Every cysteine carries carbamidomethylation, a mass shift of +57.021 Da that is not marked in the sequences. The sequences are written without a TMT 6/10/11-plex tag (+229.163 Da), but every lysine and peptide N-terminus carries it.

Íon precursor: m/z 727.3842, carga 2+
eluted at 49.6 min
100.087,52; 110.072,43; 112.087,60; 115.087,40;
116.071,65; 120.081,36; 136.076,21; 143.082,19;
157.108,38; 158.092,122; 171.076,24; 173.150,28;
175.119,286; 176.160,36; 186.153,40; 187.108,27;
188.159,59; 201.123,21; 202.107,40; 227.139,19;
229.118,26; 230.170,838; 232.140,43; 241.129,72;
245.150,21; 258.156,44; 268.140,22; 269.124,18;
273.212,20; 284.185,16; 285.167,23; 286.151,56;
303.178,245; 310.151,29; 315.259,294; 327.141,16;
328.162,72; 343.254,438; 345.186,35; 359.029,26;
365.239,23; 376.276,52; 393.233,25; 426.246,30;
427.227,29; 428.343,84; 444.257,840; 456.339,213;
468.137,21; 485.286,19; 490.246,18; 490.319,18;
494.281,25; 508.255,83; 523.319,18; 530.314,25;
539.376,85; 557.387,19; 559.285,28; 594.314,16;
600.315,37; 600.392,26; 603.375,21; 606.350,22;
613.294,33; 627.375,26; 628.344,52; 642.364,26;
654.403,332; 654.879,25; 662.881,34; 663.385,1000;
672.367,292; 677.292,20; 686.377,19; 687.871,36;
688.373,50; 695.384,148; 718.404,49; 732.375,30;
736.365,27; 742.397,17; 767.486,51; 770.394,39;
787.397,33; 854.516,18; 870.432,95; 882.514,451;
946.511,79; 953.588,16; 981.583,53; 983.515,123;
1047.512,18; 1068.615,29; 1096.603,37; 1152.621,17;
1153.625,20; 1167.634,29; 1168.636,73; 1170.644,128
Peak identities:
- 175.119: y1 +R
- 508.255: y4 +VSM(ox)
- 736.365: y6 +LD
- 343.254: b1 +L
- 456.339: b2 +L
- 603.375: b3 +M(ox)
- 718.404: b4 +D
- 946.511: b6 +LD
- 157.108: y1-H2O
- 158.092: y1-NH3
- 258.156: y2-CH4SO
- 345.186: y3-CH4SO
- 444.257: y4-CH4SO
- 490.246: y4-H2O
- 559.285: y5-CH4SO
- 672.367: y6-CH4SO
- 787.397: y7-CH4SO
- 1047.512: y9-CH4SO
- 539.376: b3-CH4SO
- 654.403: b4-CH4SO
- 767.486: b5-CH4SO
- 882.514: b6-CH4SO
- 981.583: b7-CH4SO
- 1068.615: b8-CH4SO
- 315.259: a1
- 428.343: a2
- 695.384: precursor-CH4SO++
- 112.087: R-NH3 immonium
- 230.170: whole tag
Plausible peptides:
1) LLM(ox)DLDVSM(ox)R	firm, 99%
Mods: oxidation on M3 and oxidation on M9; Formula: C58[13C]4H109N14[15N]O20S2; Precursor mass error: +1.3 ppm; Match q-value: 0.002

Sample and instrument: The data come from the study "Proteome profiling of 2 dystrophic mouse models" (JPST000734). Sample: Mus musculus. Recorded for this sample: strain: C57BL/6 background; material: tibialis anterior muscle; health: mixed: healthy and Duchenne muscular dystrophy models; multiplexed genotypes: wild type, mdx, mdx52 (3 mice each); fraction: IEF fraction 24. The digesting enzyme was trypsin. The peptide ions were fragmented by HCD; the mass spectrometer was Q Exactive.